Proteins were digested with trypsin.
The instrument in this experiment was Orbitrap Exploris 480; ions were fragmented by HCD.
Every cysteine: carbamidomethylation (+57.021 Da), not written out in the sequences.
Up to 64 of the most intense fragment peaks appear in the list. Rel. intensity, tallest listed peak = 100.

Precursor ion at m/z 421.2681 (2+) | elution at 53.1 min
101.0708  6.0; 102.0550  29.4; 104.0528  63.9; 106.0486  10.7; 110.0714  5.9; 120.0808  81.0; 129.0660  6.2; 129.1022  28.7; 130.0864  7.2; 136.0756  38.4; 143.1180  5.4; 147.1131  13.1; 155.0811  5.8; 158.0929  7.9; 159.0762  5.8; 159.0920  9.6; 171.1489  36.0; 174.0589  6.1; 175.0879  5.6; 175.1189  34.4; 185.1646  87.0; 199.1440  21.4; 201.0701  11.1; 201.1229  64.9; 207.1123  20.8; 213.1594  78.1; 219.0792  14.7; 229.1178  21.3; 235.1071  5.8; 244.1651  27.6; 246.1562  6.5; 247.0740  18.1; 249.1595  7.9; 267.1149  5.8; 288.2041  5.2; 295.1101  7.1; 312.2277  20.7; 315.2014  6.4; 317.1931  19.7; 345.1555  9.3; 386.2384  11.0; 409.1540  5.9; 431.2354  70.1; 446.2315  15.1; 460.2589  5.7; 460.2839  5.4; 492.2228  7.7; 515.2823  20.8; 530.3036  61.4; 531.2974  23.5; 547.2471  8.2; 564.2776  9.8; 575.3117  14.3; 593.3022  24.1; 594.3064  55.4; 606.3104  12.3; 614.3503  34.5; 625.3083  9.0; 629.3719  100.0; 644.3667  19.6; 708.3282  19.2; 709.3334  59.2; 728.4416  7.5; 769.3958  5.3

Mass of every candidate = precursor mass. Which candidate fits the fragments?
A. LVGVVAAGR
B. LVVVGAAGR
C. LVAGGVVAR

Best fit: B
b and y ions matched: 4 for A, 7 for B and 5 for C.

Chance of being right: 99%
Peak assignments:
175.1189: y1
431.2354: y5
530.3036: y6
629.3719: y7
728.4416: y8
213.1594: b2
312.2277: b3
158.0929: y1-NH3
185.1646: a2
Looks chimeric with: DLVEAAPK (2+), giving y1 147.1131, b2 229.1178, y2 244.1651, y3 315.2014, y4 386.2384, y5 515.2823, y6 614.3503